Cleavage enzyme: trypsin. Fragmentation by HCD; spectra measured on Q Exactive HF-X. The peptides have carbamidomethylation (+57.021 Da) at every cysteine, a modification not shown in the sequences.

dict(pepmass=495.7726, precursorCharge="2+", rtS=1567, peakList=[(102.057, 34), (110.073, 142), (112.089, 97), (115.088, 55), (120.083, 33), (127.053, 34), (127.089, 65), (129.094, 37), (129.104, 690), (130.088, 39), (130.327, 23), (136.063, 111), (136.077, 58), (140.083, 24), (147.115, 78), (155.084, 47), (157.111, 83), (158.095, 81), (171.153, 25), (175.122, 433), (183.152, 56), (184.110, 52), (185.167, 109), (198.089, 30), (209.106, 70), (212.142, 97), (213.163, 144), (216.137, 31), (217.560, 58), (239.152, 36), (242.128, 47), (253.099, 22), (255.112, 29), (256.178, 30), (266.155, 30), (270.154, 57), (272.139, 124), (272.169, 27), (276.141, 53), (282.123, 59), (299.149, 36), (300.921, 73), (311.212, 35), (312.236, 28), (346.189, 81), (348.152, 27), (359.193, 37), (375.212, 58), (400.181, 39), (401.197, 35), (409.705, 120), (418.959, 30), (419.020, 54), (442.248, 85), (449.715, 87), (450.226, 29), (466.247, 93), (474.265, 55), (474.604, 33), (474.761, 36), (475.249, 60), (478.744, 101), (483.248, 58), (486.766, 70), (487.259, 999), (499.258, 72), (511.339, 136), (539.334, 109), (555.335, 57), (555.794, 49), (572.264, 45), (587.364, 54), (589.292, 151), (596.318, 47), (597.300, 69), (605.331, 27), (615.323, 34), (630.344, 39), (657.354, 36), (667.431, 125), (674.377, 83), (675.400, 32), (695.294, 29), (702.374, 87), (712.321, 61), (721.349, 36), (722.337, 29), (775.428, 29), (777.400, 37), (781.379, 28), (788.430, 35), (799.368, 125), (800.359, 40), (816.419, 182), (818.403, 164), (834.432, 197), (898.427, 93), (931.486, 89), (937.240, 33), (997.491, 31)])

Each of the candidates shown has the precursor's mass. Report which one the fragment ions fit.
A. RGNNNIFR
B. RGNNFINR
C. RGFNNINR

Answer: C

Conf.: 0.99
Assigned peaks:
ion	m/z
imm(R-NH3)	112.089
imm(F)	120.083
y1-H2O	157.111
y1-NH3	158.095
y1	175.122
y2-NH3	272.139
b4	475.249
precursor-H2O++	486.766
precursor-NH3++	487.259
y4-NH3	499.258
b5-NH3	572.264
b5	589.292
y5	630.344
b6	702.374
y6	777.400
a7	788.430
b7	816.419
y7	834.432
Probably co-isolated: M(+15.99)KVLVVSDNHGNR [z=3] - b2 276.141, y3 346.189, b3 375.212, y4 483.248, b5 587.364, y6 712.321, y8 898.427, y9 997.491